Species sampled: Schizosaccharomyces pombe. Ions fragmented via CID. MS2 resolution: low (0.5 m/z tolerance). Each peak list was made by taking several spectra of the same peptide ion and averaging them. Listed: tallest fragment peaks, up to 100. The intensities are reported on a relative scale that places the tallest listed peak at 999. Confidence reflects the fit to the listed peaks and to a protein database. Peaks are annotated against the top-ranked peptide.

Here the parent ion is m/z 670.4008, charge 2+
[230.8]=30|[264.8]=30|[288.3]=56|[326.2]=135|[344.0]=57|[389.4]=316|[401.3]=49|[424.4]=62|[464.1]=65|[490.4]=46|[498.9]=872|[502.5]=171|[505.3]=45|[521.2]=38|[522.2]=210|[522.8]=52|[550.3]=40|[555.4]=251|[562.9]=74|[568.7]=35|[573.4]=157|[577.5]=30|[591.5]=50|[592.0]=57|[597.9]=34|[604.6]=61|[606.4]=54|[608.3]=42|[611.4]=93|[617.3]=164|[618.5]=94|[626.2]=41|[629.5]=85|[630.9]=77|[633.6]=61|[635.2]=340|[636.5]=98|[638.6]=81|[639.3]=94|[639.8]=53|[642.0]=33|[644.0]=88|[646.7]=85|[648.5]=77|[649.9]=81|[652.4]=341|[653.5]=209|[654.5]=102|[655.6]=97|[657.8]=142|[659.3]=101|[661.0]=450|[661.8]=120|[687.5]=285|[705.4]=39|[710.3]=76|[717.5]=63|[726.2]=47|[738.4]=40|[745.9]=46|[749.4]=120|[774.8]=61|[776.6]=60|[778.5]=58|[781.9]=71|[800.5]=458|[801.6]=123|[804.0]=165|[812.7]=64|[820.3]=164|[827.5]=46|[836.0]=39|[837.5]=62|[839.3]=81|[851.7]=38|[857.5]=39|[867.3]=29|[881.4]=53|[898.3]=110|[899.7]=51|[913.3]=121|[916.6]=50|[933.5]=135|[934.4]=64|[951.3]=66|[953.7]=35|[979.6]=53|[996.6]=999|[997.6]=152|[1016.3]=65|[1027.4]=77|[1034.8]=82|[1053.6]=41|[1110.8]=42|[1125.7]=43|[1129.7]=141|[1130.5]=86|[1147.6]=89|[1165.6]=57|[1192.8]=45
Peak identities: 288.3 y2 | 389.4 y3 | 502.5 y4 | 573.4 y5 | 687.5 y6 | 800.5 y7 | 899.7 y8 | 996.6 y9 | 498.9 y9^2+ | 1192.8 y11-H2O | 326.2 b3-H2O | 522.2 b5-H2O | 749.4 b7-H2O | 933.5 b9-H2O | 1034.8 b10-H2O | 1147.6 b11-H2O | 555.4 y5-H2O or y10^2+ | 661.0 precursor-H2O^2+ | 801.6 y7 13C | 934.4 b9-H2O 13C | 997.6 y9 13C
Matches: {"ETLPVLNALTLR": 0.99}
Calculated monoisotopic mass: 1338.7871 Da | Share of listed intensity explained: 46% | Source protein: Cleavage factor two protein 2 (cft2, O74740) | Residues: 705-716 | Species: Schizosaccharomyces pombe